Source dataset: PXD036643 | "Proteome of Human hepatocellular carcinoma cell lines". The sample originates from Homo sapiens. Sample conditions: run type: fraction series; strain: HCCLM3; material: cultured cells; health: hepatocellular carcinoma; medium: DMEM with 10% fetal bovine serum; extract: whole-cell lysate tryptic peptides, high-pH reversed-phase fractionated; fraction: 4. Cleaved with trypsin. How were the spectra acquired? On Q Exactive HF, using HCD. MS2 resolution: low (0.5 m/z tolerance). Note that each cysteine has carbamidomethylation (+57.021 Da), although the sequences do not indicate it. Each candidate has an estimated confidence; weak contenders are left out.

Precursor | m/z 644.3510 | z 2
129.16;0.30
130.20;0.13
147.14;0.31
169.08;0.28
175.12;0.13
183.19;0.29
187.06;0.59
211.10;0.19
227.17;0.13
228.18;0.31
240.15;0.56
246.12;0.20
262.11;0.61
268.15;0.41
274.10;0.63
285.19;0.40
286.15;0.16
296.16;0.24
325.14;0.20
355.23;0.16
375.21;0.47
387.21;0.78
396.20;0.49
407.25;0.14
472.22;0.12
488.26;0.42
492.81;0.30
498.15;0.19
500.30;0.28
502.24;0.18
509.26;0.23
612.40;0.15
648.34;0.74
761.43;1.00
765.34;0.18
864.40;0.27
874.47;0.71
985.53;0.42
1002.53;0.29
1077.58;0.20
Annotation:
129.16 → y1-H2O
147.14 → y1
169.08 → b2-H2O
187.06 → b2
262.11 → y2
268.15 → b3-H2O
286.15 → b3
325.14 → y5++
375.21 → y3
396.20 → b4-H2O
488.26 → y4
502.24 → y8++
509.26 → b5-H2O
612.40 → a6
648.34 → y5
761.43 → y6
874.47 → y7
985.53 → y8-NH3
1002.53 → y8
Peptide call: EGVQLLCLIDK
Assignment confidence: 99%
Modified residues: only the fixed ones; Formula: C56H98N14O18S; Calculated mass: 1286.6904 Da; Share of listed intensity explained: 58%; From protein: WD repeat-containing protein 11 (WDR11, Q9BZH6); Location: 1065-1075; Neutral mass: 1286.687 Da; Specificity: one end was not made by the enzyme